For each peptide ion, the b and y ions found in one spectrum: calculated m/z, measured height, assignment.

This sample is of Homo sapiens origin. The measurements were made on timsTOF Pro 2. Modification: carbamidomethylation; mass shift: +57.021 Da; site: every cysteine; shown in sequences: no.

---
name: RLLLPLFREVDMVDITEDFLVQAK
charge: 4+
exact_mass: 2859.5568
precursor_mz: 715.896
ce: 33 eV
moz: [346.208, 445.277, 475.253, 525.777, 558.361, 569.858, 619.393, 676.906, 705.429, 706.497, 742.426, 791.961, 820.456, 849.474, 906.016, 949.499, 956.540, 1021.061, 1050.547, 1078.575, 1152.109, 1163.631, 1258.185, 1278.658]
y: [188, 191, 129, 225, 160, 154, 180, 418, 189, 86, 914, 182, 242, 1000, 395, 240, 213, 135, 260, 244, 121, 78, 123, 146]
annotation: ["y(3)", "y(4)", "y(8)++", "y(9)++", "y(5)", "b(9)++", "b(10)++", "b(11)++", "y(6)", "b(6)", "b(12)++", "b(13)++", "y(7)", "b(14)++", "b(15)++", "y(8)", "b(16)++", "b(17)++", "y(9)", "b(18)++", "b(19)++", "y(10)", "b(21)++", "y(11)"]

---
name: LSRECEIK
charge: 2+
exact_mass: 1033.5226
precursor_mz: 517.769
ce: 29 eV
moz: [486.267, 549.270, 646.298, 775.340, 834.414, 888.424, 921.446]
y: [388, 241, 558, 1000, 460, 455, 455]
annotation: ["b(4)", "y(4)", "b(5)", "b(6)", "y(6)", "b(7)", "y(7)"]

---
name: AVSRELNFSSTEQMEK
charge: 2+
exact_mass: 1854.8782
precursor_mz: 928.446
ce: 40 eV
moz: [407.196, 535.254, 664.297, 765.345, 770.416, 917.484, 1004.516, 1321.638]
y: [934, 577, 1000, 533, 401, 671, 599, 350]
annotation: ["y(3)", "y(4)", "y(5)", "y(6)", "b(7)", "b(8)", "b(9)", "b(12)"]

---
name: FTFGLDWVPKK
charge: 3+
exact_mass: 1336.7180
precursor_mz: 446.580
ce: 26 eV
moz: [275.208, 372.261, 443.263, 453.213, 471.329, 471.774, 545.308, 657.408, 681.324, 772.435, 867.404, 885.519, 942.541, 1089.609]
y: [570, 1000, 588, 552, 673, 915, 927, 297, 133, 709, 339, 279, 412, 55]
annotation: ["y(2)", "y(3)", "y(7)++", "b(4)", "y(4)", "y(8)++", "y(9)++", "y(5)", "b(6)", "y(6)", "b(7)", "y(7)", "y(8)", "y(9)"]

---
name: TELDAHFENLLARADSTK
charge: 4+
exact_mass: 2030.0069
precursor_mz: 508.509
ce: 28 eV
moz: [335.193, 431.243, 544.807, 609.328, 682.862, 751.392, 786.910, 814.373, 844.424, 861.479, 1088.606, 1217.648]
y: [716, 739, 776, 784, 1000, 791, 776, 664, 911, 560, 97, 358]
annotation: ["y(3)", "y(8)++", "y(10)++", "y(11)++", "y(12)++", "y(13)++", "y(14)++", "b(7)", "y(15)++", "y(8)", "y(10)", "y(11)"]

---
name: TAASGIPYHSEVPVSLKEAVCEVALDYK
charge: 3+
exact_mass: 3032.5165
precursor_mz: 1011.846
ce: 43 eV
moz: [310.176, 388.183, 425.203, 501.267, 538.287, 598.320, 609.324, 805.415, 812.916, 869.462, 898.442, 910.977, 933.983, 969.502, 997.466, 1068.548, 1096.534, 1137.078, 1167.571, 1213.585, 1248.626, 1267.136, 1296.614, 1305.168, 1395.705, 1409.706, 1444.213, 1496.738]
y: [769, 727, 487, 846, 539, 350, 641, 718, 556, 923, 282, 649, 504, 837, 410, 1000, 77, 632, 359, 77, 915, 615, 513, 735, 752, 615, 436, 171]
annotation: ["y(2)", "b(5)", "y(3)", "b(6)", "y(4)", "b(7)", "y(5)", "b(16)++", "y(14)++", "b(17)++", "b(9)", "y(16)++", "b(18)++", "b(19)++", "y(8)", "y(19)++", "y(9)", "y(20)++", "y(10)", "b(12)", "b(24)++", "y(22)++", "y(11)", "b(25)++", "y(25)++", "b(14)", "b(27)++", "b(15)"]

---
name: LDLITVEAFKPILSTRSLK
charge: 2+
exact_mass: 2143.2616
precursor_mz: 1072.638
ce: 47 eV
moz: [556.334, 691.410, 784.445, 855.482, 1014.631, 1360.831]
y: [919, 598, 230, 1000, 575, 598]
annotation: ["b(5)", "y(6)", "b(7)", "b(8)", "y(9)", "y(12)"]

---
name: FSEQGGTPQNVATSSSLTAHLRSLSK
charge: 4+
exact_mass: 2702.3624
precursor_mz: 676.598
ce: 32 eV
moz: [235.108, 364.150, 492.209, 506.799, 549.230, 563.341, 606.252, 650.373, 693.889, 707.299, 744.412, 779.931, 829.465, 886.487, 932.411, 1012.590, 1046.454, 1145.522, 1299.738]
y: [721, 410, 574, 891, 590, 710, 650, 558, 558, 606, 1000, 995, 366, 503, 197, 109, 273, 344, 486]
annotation: ["b(2)", "b(3)", "b(4)", "y(9)++", "b(5)", "y(10)++", "b(6)", "y(12)++", "y(13)++", "b(7)", "y(14)++", "y(15)++", "y(16)++", "y(17)++", "b(9)", "y(9)", "b(10)", "b(11)", "y(12)"]